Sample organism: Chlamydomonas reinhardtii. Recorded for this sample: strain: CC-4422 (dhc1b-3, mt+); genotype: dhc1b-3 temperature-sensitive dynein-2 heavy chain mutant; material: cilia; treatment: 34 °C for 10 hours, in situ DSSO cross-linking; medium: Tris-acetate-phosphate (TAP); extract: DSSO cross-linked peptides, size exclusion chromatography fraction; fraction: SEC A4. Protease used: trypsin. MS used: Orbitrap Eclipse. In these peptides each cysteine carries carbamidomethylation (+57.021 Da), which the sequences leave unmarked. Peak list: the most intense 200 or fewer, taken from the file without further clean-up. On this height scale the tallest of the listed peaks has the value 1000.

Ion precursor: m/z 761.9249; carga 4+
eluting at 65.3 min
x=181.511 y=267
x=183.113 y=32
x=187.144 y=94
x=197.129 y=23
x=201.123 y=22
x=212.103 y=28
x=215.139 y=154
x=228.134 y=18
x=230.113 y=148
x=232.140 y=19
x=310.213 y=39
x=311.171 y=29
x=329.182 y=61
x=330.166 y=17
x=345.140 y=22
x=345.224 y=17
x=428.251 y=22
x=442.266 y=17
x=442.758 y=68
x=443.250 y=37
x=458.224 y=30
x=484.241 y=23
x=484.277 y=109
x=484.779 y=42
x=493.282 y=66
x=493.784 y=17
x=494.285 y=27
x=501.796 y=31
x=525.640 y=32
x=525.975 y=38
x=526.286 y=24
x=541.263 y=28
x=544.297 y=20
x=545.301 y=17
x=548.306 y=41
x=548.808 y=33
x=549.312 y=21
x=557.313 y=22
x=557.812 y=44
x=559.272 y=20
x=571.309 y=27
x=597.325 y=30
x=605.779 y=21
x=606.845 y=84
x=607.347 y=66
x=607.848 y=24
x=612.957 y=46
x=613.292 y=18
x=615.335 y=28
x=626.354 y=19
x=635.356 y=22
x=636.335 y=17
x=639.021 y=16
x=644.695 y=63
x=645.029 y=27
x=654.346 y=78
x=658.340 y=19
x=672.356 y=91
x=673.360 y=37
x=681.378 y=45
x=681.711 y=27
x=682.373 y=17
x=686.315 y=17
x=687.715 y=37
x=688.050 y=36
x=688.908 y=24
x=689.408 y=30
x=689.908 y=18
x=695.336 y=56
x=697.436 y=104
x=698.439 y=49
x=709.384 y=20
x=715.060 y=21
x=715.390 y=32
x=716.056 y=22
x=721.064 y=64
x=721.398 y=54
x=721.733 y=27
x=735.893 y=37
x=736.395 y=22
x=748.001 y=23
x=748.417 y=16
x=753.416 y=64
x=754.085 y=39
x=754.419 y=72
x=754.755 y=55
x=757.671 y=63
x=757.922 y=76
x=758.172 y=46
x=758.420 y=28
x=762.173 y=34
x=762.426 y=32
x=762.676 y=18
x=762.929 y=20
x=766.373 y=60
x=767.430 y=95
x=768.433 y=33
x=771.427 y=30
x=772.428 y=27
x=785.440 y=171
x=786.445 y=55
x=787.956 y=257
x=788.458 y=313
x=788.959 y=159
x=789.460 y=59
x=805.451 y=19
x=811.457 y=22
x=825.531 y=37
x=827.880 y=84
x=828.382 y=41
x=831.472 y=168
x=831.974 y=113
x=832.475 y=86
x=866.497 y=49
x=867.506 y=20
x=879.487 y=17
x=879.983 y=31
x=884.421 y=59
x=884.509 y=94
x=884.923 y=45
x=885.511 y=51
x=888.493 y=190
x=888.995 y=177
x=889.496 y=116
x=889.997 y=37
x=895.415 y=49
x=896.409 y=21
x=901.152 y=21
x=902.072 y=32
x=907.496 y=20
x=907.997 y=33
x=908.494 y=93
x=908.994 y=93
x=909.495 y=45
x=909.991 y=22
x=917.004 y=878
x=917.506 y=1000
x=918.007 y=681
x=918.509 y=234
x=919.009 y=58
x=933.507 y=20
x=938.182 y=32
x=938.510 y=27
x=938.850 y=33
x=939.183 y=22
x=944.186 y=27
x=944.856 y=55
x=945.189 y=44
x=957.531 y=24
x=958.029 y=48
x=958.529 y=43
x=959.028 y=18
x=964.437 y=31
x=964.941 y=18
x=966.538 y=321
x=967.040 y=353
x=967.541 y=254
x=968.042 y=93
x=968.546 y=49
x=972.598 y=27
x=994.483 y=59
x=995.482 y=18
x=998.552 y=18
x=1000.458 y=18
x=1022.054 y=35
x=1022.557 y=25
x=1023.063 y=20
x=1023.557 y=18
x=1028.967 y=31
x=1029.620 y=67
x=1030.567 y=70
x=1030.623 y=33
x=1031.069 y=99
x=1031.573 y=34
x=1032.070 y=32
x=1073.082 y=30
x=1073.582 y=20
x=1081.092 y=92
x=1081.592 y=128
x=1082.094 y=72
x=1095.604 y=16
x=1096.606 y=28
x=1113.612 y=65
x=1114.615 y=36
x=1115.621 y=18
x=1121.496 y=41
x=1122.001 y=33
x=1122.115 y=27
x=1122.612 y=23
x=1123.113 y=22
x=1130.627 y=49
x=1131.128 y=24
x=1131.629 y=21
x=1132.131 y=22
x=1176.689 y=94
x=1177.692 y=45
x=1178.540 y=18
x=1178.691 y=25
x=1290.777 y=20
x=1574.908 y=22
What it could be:
- ITIDTAGIVTQVGNSPTSLFGFKPAALLGR | confident, 99%
PTMs: none
Matched intensity: 76%
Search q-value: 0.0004
Source protein: PAS domain-containing protein (CHLRE_10g429750v5, A0A2K3D9S2)
Protein's organism: Chlamydomonas reinhardtii
Observed mass: 3043.670 Da
Peak annotations:
int. VT-H2O	183.113
a2	187.144
b2-H2O	197.129
int. VT	201.123
int. TQ-H2O	212.103
b2	215.139
int. QV	228.134
int. TQ	230.113
y2	232.140
b3-H2O	310.213
int. VTQ-H2O	311.171
int. VTQ	329.182
int. TID	330.166
int. DTAG	345.140
y3	345.224
int. VTQV	428.251
int. IVTQ	442.266
b4	443.250
y15^3+	525.640
y15^3+ M+1	525.975
b5-H2O	526.286
b5	544.297
b6-H2O	597.325
b6	615.335
y19^3+	644.695
y19^3+ M+1	645.029
b7-H2O	654.346
b7	672.356
b7 M+1	673.360
y13^2+	688.908
y13^2+ M+1	689.408
y13^2+ M+2	689.908
y7	697.436
y7 M+1	698.439
y21^3+	721.064
y21^3+ M+1	721.398
y21^3+ M+2	721.733
y22^3+	754.085
y22^3+ M+1	754.419
y22^3+ M+2	754.755
precursor-NH3^4+	757.671
precursor-NH3^4+ M+1	757.922
precursor-NH3^4+ M+2	758.172
precursor-NH3^4+ M+3	758.420
b8-H2O	767.430
b8-H2O M+1	768.433
b8	785.440
b8 M+1	786.445
y15^2+	787.956
y15^2+ M+1	788.458
y15^2+ M+2	788.959
y15^2+ M+3	789.460
y8	825.531
y16^2+	831.472
y16^2+ M+1	831.974
y16^2+ M+2	832.475
b9-H2O	866.497
b9-H2O M+1	867.506
y17-H2O^2+	879.487
y17-NH3^2+	879.983
b9	884.509
b9 M+1	885.511
y17^2+	888.493
y17^2+ M+1	888.995
y17^2+ M+2	889.496
y17^2+ M+3	889.997
y18-H2O^2+	907.997
y18-NH3^2+	908.494
y18-NH3^2+ M+1	908.994
y18-NH3^2+ M+2	909.495
y18-NH3^2+ M+3	909.991
y18^2+	917.004
y18^2+ M+1	917.506
y18^2+ M+2	918.007
y18^2+ M+3	918.509
y28^3+	944.186
y19-H2O^2+	957.531
y19-NH3^2+	958.029
y19-NH3^2+ M+1	958.529
y19-NH3^2+ M+2	959.028
y19^2+	966.538
y19^2+ M+1	967.040
y19^2+ M+2	967.541
y19^2+ M+3	968.042
y9	972.598
y20-NH3^2+	1022.054
y20-NH3^2+ M+1	1022.557
y20-NH3^2+ M+2	1023.063
y20-NH3^2+ M+3	1023.557
y10	1029.620
y20^2+	1030.567
y10 M+1	1030.623
y20^2+ M+1	1031.069
y20^2+ M+2	1031.573
y20^2+ M+3	1032.070
y21^2+	1081.092
y21^2+ M+1	1081.592
y21^2+ M+2	1082.094
b11-H2O	1095.604
b11	1113.612
b11 M+1	1114.615
b11 M+2	1115.621
y22-NH3^2+	1122.115
y22-NH3^2+ M+1	1122.612
y22-NH3^2+ M+2	1123.113
y22^2+	1130.627
y22^2+ M+1	1131.128
y22^2+ M+2	1131.629
y22^2+ M+3	1132.131
y11	1176.689
y11 M+1	1177.692
y11 M+2	1178.691
y15	1574.908